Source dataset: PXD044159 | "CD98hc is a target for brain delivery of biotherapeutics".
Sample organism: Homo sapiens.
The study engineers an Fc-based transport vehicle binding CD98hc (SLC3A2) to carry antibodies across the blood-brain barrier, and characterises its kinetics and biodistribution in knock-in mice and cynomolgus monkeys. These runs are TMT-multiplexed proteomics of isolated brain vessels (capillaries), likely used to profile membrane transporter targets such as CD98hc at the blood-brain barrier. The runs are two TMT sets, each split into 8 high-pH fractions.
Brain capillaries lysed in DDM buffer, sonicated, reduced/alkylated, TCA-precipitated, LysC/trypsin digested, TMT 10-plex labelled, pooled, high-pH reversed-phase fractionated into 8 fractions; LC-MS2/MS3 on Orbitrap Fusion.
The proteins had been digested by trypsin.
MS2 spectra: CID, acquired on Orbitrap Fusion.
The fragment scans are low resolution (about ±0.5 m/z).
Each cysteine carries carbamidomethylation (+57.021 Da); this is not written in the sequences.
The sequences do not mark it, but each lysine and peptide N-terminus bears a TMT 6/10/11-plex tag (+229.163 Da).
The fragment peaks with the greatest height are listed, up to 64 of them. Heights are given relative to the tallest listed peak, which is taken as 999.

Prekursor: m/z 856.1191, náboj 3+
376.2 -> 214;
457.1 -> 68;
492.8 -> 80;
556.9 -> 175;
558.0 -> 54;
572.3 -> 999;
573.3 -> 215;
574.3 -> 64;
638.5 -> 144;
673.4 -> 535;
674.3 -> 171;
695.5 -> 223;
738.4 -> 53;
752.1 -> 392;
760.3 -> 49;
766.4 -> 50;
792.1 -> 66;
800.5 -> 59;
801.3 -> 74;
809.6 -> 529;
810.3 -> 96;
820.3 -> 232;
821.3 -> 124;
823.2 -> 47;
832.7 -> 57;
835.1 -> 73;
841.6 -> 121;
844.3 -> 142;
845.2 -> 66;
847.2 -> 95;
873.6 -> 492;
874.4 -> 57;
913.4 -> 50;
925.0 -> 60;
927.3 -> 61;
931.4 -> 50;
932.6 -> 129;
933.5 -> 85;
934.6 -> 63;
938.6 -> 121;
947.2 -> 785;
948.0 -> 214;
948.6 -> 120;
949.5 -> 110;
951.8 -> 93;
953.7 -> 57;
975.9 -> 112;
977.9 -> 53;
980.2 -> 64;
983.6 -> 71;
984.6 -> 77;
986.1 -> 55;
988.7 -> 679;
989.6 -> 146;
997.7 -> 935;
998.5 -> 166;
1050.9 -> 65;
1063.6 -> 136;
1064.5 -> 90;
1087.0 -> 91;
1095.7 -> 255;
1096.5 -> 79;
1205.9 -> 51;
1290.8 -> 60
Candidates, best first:
1. EGAAHAFAQYNLDQFTPVK isolated at M+1 (moderate, 70%)
2. EGAAHAFAQYN[Deamidated]LDQFTPVK (very weak, 10%)
3. EGAAHAFAQ[Deamidated]YNLDQFTPVK (very weak, 5%)
From protein: F-actin-capping protein subunit alpha-2 (CAPZA2, P47755)
Residues: 48-66
Taxon: Homo sapiens
Neutral mass: 2565.335 Da (M+1 peak)
Annotation (top candidate): 376.2: y1, 492.8: b8²⁺, 556.9: b9²⁺, 572.3: y3, 573.3: y3 isotope, 638.5: b10²⁺, 673.4: y4, 674.3: y4 isotope, 695.5: b11²⁺, 738.4: a6, 752.1: b12²⁺, 766.4: b6, 809.6: b13²⁺, 820.3: y5, 821.3: y5 isotope, 873.6: b14²⁺, 913.4: b7, 947.2: b15²⁺, 948.6: y6, 988.7: b16-H2O²⁺, 997.7: b16²⁺, 1063.6: y7, 1064.5: y7 isotope, 1087.0: b18-NH3²⁺ or b18-H2O²⁺, 1095.7: b18²⁺, 1290.8: y9